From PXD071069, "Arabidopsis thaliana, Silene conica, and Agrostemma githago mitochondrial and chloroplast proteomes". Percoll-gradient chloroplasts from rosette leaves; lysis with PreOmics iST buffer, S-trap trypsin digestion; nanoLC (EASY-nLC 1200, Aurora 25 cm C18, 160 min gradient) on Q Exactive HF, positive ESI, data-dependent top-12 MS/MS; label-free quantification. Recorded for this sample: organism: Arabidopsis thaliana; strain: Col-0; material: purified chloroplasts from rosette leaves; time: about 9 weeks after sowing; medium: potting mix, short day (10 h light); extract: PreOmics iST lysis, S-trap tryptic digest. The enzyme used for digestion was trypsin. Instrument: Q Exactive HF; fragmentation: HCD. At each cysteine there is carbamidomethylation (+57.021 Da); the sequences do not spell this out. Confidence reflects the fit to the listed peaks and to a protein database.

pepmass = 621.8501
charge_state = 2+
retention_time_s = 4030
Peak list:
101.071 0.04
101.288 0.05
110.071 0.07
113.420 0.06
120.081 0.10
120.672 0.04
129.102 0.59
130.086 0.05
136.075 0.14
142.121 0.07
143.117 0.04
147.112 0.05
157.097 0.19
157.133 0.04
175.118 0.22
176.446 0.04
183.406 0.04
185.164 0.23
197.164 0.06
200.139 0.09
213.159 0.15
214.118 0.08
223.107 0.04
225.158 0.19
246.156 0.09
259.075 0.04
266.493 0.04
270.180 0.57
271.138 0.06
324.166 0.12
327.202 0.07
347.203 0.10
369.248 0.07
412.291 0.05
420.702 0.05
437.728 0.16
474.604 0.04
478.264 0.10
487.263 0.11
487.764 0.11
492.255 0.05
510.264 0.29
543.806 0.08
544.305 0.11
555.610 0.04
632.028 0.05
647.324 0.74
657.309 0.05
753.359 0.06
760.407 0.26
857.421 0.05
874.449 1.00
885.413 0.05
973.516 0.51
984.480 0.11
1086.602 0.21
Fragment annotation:
imm(H)	110.071
a2	129.102
imm(Y)	136.075
b2	157.097
y1	175.118
int(VL-28)	185.164
int(VL)	213.159
int(VN)	214.118
y2	246.156
b3	270.180
y5^2+	324.166
int(LVN)	327.202
y3	347.203
b4	369.248
y7^2+	437.728
y8^2+	487.263
y8^2+ 13C	487.764
y4-18	492.255
y4	510.264
y9^2+	543.806
y5	647.324
y6	760.407
y7-17	857.421
y7	874.449
y8	973.516
y9	1086.602
Best hit: GVLVNIHYTAR
Reliability: secure, 99%
Mods: none
Precursor error: -1.9 ppm
Protein: Photosynthetic NDH subunit of lumenal location 4, chloroplastic (PNSL4, Q9SCY3)
Location: 112-122
Residues the ladder does not order: G1-V2